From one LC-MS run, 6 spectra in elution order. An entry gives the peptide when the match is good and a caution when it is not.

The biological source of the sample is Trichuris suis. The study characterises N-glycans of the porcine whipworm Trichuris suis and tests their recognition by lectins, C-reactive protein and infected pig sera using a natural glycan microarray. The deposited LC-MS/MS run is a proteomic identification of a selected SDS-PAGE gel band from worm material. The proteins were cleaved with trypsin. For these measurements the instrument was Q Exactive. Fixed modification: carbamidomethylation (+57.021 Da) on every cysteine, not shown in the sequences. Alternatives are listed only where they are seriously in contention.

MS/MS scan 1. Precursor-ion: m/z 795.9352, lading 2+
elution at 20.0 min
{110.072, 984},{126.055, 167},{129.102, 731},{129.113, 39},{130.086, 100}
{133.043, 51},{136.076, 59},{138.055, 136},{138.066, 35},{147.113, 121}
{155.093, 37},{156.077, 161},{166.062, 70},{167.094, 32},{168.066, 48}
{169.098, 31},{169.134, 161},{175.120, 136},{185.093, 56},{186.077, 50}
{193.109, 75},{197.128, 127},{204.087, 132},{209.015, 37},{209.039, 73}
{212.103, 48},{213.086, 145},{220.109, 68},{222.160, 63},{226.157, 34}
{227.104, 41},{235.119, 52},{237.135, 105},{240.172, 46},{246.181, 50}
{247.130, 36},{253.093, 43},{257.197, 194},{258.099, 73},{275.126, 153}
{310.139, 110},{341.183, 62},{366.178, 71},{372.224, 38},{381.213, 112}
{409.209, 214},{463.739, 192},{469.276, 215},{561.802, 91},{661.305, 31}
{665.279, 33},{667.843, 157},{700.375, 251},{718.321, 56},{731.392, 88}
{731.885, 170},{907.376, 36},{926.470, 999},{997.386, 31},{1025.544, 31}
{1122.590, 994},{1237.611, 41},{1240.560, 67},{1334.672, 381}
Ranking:
- KKPDPVPEPQAAGTR (99%)
Theoretical neutral mass: 1589.8526 Da
Intensity explained: 53%
Backbone bonds with an ion: 8 of 14
Assigned peaks:
{110.072, 984} "unassigned",{126.055, 167} "unassigned",{129.102, 731} "unassigned",{129.113, 39} "R immonium",{130.086, 100} "unassigned"
{133.043, 51} "unassigned",{136.076, 59} "unassigned",{138.055, 136} "unassigned",{138.066, 35} "unassigned",{147.113, 121} "unassigned"
{155.093, 37} "unassigned",{156.077, 161} "unassigned",{166.062, 70} "unassigned",{167.094, 32} "unassigned",{168.066, 48} "unassigned"
{169.098, 31} "unassigned",{169.134, 161} "internal-PV-CO",{175.120, 136} "y1",{185.093, 56} "internal-PD-CO",{186.077, 50} "unassigned"
{193.109, 75} "unassigned",{197.128, 127} "internal-PV",{204.087, 132} "unassigned",{209.015, 37} "unassigned",{209.039, 73} "unassigned"
{212.103, 48} "unassigned",{213.086, 145} "internal-PD",{220.109, 68} "unassigned",{222.160, 63} "unassigned",{226.157, 34} "internal-KP"
{227.104, 41} "internal-PE",{235.119, 52} "unassigned",{237.135, 105} "unassigned",{240.172, 46} "b2-NH3",{246.181, 50} "unassigned"
{247.130, 36} "unassigned",{253.093, 43} "unassigned",{257.197, 194} "b2",{258.099, 73} "unassigned",{275.126, 153} "unassigned"
{310.139, 110} "internal-PDP",{341.183, 62} "internal-KPD",{366.178, 71} "unassigned",{372.224, 38} "unassigned",{381.213, 112} "unassigned"
{409.209, 214} "internal-PDPV",{463.739, 192} "y9++",{469.276, 215} "b4",{561.802, 91} "y11++",{661.305, 31} "unassigned"
{665.279, 33} "unassigned",{667.843, 157} "y13++",{700.375, 251} "y7",{718.321, 56} "unassigned",{731.392, 88} "unassigned"
{731.885, 170} "y14++",{907.376, 36} "unassigned",{926.470, 999} "y9",{997.386, 31} "unassigned",{1025.544, 31} "y10"
{1122.590, 994} "y11",{1237.611, 41} "y12",{1240.560, 67} "unassigned",{1334.672, 381} "y13"

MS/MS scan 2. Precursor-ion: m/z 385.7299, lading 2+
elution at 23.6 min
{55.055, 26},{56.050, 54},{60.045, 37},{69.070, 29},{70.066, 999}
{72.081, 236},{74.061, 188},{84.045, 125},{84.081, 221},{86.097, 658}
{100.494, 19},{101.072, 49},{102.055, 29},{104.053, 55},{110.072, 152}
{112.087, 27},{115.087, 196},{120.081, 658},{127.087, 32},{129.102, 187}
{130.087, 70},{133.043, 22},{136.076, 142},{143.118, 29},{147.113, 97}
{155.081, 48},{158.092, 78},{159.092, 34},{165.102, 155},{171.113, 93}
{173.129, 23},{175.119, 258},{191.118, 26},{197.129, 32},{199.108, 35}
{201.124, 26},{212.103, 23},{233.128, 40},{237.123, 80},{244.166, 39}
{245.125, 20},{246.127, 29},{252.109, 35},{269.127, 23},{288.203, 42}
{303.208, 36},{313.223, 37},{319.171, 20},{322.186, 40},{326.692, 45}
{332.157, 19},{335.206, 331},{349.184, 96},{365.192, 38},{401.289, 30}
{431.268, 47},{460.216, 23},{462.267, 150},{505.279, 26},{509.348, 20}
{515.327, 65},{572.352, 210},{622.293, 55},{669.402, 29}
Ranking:
- TPGNLIR (99%)
Theoretical neutral mass: 769.4446 Da
Intensity explained: 47%
Backbone bonds with an ion: 6 of 6
Assigned peaks:
{55.055, 26} "unassigned",{56.050, 54} "unassigned",{60.045, 37} "unassigned",{69.070, 29} "unassigned",{70.066, 999} "P immonium"
{72.081, 236} "unassigned",{74.061, 188} "a1",{84.045, 125} "unassigned",{84.081, 221} "unassigned",{86.097, 658} "L/I immonium"
{100.494, 19} "unassigned",{101.072, 49} "unassigned",{102.055, 29} "unassigned",{104.053, 55} "unassigned",{110.072, 152} "unassigned"
{112.087, 27} "R-NH3 immonium",{115.087, 196} "unassigned",{120.081, 658} "unassigned",{127.087, 32} "internal-PG-CO",{129.102, 187} "unassigned"
{130.087, 70} "unassigned",{133.043, 22} "unassigned",{136.076, 142} "unassigned",{143.118, 29} "unassigned",{147.113, 97} "unassigned"
{155.081, 48} "internal-PG",{158.092, 78} "y1-NH3",{159.092, 34} "unassigned",{165.102, 155} "unassigned",{171.113, 93} "a2"
{173.129, 23} "unassigned",{175.119, 258} "y1",{191.118, 26} "unassigned",{197.129, 32} "unassigned",{199.108, 35} "b2"
{201.124, 26} "unassigned",{212.103, 23} "unassigned",{233.128, 40} "unassigned",{237.123, 80} "unassigned",{244.166, 39} "unassigned"
{245.125, 20} "unassigned",{246.127, 29} "unassigned",{252.109, 35} "unassigned",{269.127, 23} "unassigned",{288.203, 42} "y2"
{303.208, 36} "unassigned",{313.223, 37} "unassigned",{319.171, 20} "unassigned",{322.186, 40} "unassigned",{326.692, 45} "y6-NH3++"
{332.157, 19} "unassigned",{335.206, 331} "y6++",{349.184, 96} "unassigned",{365.192, 38} "unassigned",{401.289, 30} "y3"
{431.268, 47} "unassigned",{460.216, 23} "unassigned",{462.267, 150} "unassigned",{505.279, 26} "unassigned",{509.348, 20} "unassigned"
{515.327, 65} "y4",{572.352, 210} "y5",{622.293, 55} "unassigned",{669.402, 29} "y6"

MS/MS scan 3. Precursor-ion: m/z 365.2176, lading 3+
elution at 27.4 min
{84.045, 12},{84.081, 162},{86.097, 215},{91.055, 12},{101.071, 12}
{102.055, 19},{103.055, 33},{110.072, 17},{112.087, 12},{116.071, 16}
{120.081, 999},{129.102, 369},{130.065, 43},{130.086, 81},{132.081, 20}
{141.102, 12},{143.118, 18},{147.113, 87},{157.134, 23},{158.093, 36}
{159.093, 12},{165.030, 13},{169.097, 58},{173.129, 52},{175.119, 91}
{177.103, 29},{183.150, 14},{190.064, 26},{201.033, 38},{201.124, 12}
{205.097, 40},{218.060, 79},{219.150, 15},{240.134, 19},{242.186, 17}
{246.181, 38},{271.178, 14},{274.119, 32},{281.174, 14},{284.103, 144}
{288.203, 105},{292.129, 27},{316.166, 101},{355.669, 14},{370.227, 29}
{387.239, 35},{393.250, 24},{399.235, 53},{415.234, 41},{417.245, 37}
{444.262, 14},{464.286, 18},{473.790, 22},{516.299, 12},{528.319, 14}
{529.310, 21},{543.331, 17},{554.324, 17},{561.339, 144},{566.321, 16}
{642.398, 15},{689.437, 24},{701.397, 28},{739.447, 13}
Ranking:
- FGSLKPAFVK (99%)
Theoretical neutral mass: 1092.6332 Da
Intensity explained: 70%
Backbone bonds with an ion: 9 of 9
From protein: acetyl-CoA C-acetyltransferase (M513_10116, A0A085LVG8)
Position in protein: 248-257
Assigned peaks:
{84.045, 12} "unassigned",{84.081, 162} "K-NH3 immonium",{86.097, 215} "L/I immonium",{91.055, 12} "unassigned",{101.071, 12} "unassigned"
{102.055, 19} "unassigned",{103.055, 33} "unassigned",{110.072, 17} "unassigned",{112.087, 12} "unassigned",{116.071, 16} "unassigned"
{120.081, 999} "F immonium",{129.102, 369} "y1-H2O",{130.065, 43} "unassigned",{130.086, 81} "y1-NH3",{132.081, 20} "unassigned"
{141.102, 12} "internal-PA-CO",{143.118, 18} "unassigned",{147.113, 87} "y1",{157.134, 23} "unassigned",{158.093, 36} "unassigned"
{159.093, 12} "unassigned",{165.030, 13} "unassigned",{169.097, 58} "internal-PA",{173.129, 52} "internal-SL-CO",{175.119, 91} "unassigned"
{177.103, 29} "a2",{183.150, 14} "unassigned",{190.064, 26} "unassigned",{201.033, 38} "unassigned",{201.124, 12} "internal-SL"
{205.097, 40} "b2",{218.060, 79} "unassigned",{219.150, 15} "unassigned",{240.134, 19} "unassigned",{242.186, 17} "internal-LK"
{246.181, 38} "y2",{271.178, 14} "unassigned",{274.119, 32} "b3-H2O",{281.174, 14} "y5++",{284.103, 144} "unassigned"
{288.203, 105} "unassigned",{292.129, 27} "b3",{316.166, 101} "internal-PAF",{355.669, 14} "unassigned",{370.227, 29} "unassigned"
{387.239, 35} "unassigned",{393.250, 24} "y3",{399.235, 53} "unassigned",{415.234, 41} "internal-PAFV",{417.245, 37} "unassigned"
{444.262, 14} "internal-KPAF",{464.286, 18} "y4",{473.790, 22} "y9++",{516.299, 12} "unassigned",{528.319, 14} "unassigned"
{529.310, 21} "unassigned",{543.331, 17} "unassigned",{554.324, 17} "unassigned",{561.339, 144} "y5",{566.321, 16} "unassigned"
{642.398, 15} "unassigned",{689.437, 24} "y6",{701.397, 28} "b7",{739.447, 13} "unassigned"

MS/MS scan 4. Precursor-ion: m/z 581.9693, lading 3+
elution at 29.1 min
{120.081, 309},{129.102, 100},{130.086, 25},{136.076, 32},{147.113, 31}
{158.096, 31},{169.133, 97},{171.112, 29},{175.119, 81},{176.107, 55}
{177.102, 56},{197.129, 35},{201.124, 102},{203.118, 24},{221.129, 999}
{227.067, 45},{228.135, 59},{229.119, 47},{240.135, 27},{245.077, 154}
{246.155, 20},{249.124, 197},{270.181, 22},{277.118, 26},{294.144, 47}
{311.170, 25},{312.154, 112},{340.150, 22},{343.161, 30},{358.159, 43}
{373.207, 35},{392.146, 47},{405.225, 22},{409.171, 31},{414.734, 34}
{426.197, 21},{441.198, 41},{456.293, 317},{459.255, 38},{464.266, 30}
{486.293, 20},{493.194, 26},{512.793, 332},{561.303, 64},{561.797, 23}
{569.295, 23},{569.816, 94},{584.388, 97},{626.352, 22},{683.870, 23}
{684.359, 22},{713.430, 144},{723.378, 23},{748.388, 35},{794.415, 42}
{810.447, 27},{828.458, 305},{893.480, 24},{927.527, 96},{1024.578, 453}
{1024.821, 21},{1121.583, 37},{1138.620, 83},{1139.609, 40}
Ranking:
- TFEDINPVDEKPIAR (99%)
Theoretical neutral mass: 1742.8839 Da
Intensity explained: 85%
Backbone bonds with an ion: 12 of 14
Assigned peaks:
{120.081, 309} "F immonium",{129.102, 100} "unassigned",{130.086, 25} "unassigned",{136.076, 32} "unassigned",{147.113, 31} "unassigned"
{158.096, 31} "unassigned",{169.133, 97} "internal-PV-CO",{171.112, 29} "unassigned",{175.119, 81} "y1",{176.107, 55} "unassigned"
{177.102, 56} "unassigned",{197.129, 35} "internal-PV",{201.124, 102} "internal-DI-CO",{203.118, 24} "unassigned",{221.129, 999} "a2"
{227.067, 45} "internal-ED-H2O",{228.135, 59} "internal-IN",{229.119, 47} "internal-DI",{240.135, 27} "unassigned",{245.077, 154} "internal-ED"
{246.155, 20} "y2",{249.124, 197} "b2",{270.181, 22} "unassigned",{277.118, 26} "internal-FE",{294.144, 47} "unassigned"
{311.170, 25} "internal-NPV",{312.154, 112} "internal-PVD",{340.150, 22} "internal-EDI-H2O",{343.161, 30} "internal-DIN",{358.159, 43} "internal-EDI"
{373.207, 35} "unassigned",{392.146, 47} "internal-FED",{405.225, 22} "unassigned",{409.171, 31} "unassigned",{414.734, 34} "y7++"
{426.197, 21} "internal-NPVD",{441.198, 41} "internal-PVDE",{456.293, 317} "y4",{459.255, 38} "unassigned",{464.266, 30} "y8++"
{486.293, 20} "unassigned",{493.194, 26} "b4",{512.793, 332} "y9++",{561.303, 64} "y10-NH3++",{561.797, 23} "unassigned"
{569.295, 23} "internal-PVDEK",{569.816, 94} "y10++",{584.388, 97} "y5",{626.352, 22} "y11++",{683.870, 23} "y12++"
{684.359, 22} "unassigned",{713.430, 144} "y6",{723.378, 23} "unassigned",{748.388, 35} "y13++",{794.415, 42} "unassigned"
{810.447, 27} "y7-H2O",{828.458, 305} "y7",{893.480, 24} "unassigned",{927.527, 96} "y8",{1024.578, 453} "y9"
{1024.821, 21} "unassigned",{1121.583, 37} "unassigned",{1138.620, 83} "y10",{1139.609, 40} "unassigned"

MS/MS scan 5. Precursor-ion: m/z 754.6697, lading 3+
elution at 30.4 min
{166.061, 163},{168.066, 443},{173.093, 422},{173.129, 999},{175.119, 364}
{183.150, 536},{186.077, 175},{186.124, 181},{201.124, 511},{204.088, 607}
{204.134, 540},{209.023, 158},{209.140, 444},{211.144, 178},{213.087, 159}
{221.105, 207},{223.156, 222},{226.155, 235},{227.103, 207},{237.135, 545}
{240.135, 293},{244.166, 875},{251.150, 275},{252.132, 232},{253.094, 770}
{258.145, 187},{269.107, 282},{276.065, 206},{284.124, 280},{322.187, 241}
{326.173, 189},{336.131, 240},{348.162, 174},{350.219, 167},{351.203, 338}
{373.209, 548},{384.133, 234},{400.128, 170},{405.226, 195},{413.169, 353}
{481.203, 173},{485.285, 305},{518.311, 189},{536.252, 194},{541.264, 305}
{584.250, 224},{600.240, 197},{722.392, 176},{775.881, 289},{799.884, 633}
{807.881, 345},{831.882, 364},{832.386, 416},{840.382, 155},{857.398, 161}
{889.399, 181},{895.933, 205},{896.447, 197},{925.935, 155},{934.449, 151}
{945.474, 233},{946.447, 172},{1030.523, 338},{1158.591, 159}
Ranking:
- SIM[Oxidation]HDPMAMRPFM[Oxidation]GYNFGK (50%)
- SIM[Oxidation]HDPM[Oxidation]AMRPFMGYNFGK (20%)
- SIM[Oxidation]HDPMAM[Oxidation]RPFMGYNFGK (20%)
Too few site-determining ions to place the modification firmly.
From protein: phosphoenolpyruvate carboxykinase (GTP) (M513_02015, A0A085MIT4)
Position in protein: 508-526
Assigned peaks under the best match:
{166.061, 163} "unassigned",{168.066, 443} "unassigned",{173.093, 422} "unassigned",{173.129, 999} "a2",{175.119, 364} "unassigned"
{183.150, 536} "unassigned",{186.077, 175} "unassigned",{186.124, 181} "y2-H2O",{201.124, 511} "b2",{204.088, 607} "unassigned"
{204.134, 540} "y2",{209.023, 158} "unassigned",{209.140, 444} "unassigned",{211.144, 178} "unassigned",{213.087, 159} "unassigned"
{221.105, 207} "unassigned",{223.156, 222} "unassigned",{226.155, 235} "unassigned",{227.103, 207} "unassigned",{237.135, 545} "unassigned"
{240.135, 293} "unassigned",{244.166, 875} "unassigned",{251.150, 275} "unassigned",{252.132, 232} "unassigned",{253.094, 770} "unassigned"
{258.145, 187} "unassigned",{269.107, 282} "unassigned",{276.065, 206} "unassigned",{284.124, 280} "unassigned",{322.187, 241} "unassigned"
{326.173, 189} "unassigned",{336.131, 240} "unassigned",{348.162, 174} "b3",{350.219, 167} "unassigned",{351.203, 338} "y3"
{373.209, 548} "unassigned",{384.133, 234} "unassigned",{400.128, 170} "unassigned",{405.226, 195} "unassigned",{413.169, 353} "unassigned"
{481.203, 173} "unassigned",{485.285, 305} "unassigned",{518.311, 189} "unassigned",{536.252, 194} "unassigned",{541.264, 305} "unassigned"
{584.250, 224} "unassigned",{600.240, 197} "b5",{722.392, 176} "unassigned",{775.881, 289} "unassigned",{799.884, 633} "y14-CH4SO++"
{807.881, 345} "unassigned",{831.882, 364} "y14++",{832.386, 416} "y14++ M+1",{840.382, 155} "unassigned",{857.398, 161} "y15-CH4SO++"
{889.399, 181} "y15++",{895.933, 205} "unassigned",{896.447, 197} "unassigned",{925.935, 155} "unassigned",{934.449, 151} "unassigned"
{945.474, 233} "unassigned",{946.447, 172} "unassigned",{1030.523, 338} "unassigned",{1158.591, 159} "unassigned"

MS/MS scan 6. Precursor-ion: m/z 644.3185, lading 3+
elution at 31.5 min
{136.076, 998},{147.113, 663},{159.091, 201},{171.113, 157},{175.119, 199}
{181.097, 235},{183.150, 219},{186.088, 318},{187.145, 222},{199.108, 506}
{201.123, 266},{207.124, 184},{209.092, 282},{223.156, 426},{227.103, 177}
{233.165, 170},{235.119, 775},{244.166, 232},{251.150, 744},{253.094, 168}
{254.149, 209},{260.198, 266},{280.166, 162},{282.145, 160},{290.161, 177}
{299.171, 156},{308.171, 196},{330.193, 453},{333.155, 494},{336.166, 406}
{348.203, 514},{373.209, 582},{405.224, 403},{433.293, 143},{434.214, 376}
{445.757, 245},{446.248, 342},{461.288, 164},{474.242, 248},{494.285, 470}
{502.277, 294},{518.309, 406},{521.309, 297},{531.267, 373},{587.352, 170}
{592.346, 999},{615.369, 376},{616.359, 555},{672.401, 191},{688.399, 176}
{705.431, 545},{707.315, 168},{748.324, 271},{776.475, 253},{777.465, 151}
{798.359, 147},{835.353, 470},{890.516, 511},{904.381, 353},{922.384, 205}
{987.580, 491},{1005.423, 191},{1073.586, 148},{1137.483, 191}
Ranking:
- EPVTSHDSSTNALANFIK (90%)
Theoretical neutral mass: 1929.9432 Da
Intensity explained: 32%
Backbone bonds with an ion: 8 of 17
From protein: Glucose-6-phosphate isomerase (M513_06373, A0A085M671)
Position in protein: 683-700
Assigned peaks:
{136.076, 998} "unassigned",{147.113, 663} "y1",{159.091, 201} "unassigned",{171.113, 157} "unassigned",{175.119, 199} "unassigned"
{181.097, 235} "unassigned",{183.150, 219} "unassigned",{186.088, 318} "unassigned",{187.145, 222} "unassigned",{199.108, 506} "a2"
{201.123, 266} "unassigned",{207.124, 184} "unassigned",{209.092, 282} "b2-H2O",{223.156, 426} "unassigned",{227.103, 177} "b2"
{233.165, 170} "unassigned",{235.119, 775} "unassigned",{244.166, 232} "unassigned",{251.150, 744} "unassigned",{253.094, 168} "unassigned"
{254.149, 209} "unassigned",{260.198, 266} "y2",{280.166, 162} "unassigned",{282.145, 160} "unassigned",{290.161, 177} "unassigned"
{299.171, 156} "internal-NAL",{308.171, 196} "unassigned",{330.193, 453} "unassigned",{333.155, 494} "internal-ANF",{336.166, 406} "unassigned"
{348.203, 514} "unassigned",{373.209, 582} "unassigned",{405.224, 403} "unassigned",{433.293, 143} "unassigned",{434.214, 376} "unassigned"
{445.757, 245} "y8++",{446.248, 342} "unassigned",{461.288, 164} "unassigned",{474.242, 248} "unassigned",{494.285, 470} "unassigned"
{502.277, 294} "unassigned",{518.309, 406} "unassigned",{521.309, 297} "y4",{531.267, 373} "unassigned",{587.352, 170} "unassigned"
{592.346, 999} "y5",{615.369, 376} "unassigned",{616.359, 555} "unassigned",{672.401, 191} "unassigned",{688.399, 176} "y6-NH3"
{705.431, 545} "y6",{707.315, 168} "unassigned",{748.324, 271} "b7-H2O",{776.475, 253} "y7",{777.465, 151} "unassigned"
{798.359, 147} "unassigned",{835.353, 470} "b8-H2O",{890.516, 511} "y8",{904.381, 353} "unassigned",{922.384, 205} "b9-H2O"
{987.580, 491} "unassigned",{1005.423, 191} "unassigned",{1073.586, 148} "unassigned",{1137.483, 191} "b11-H2O"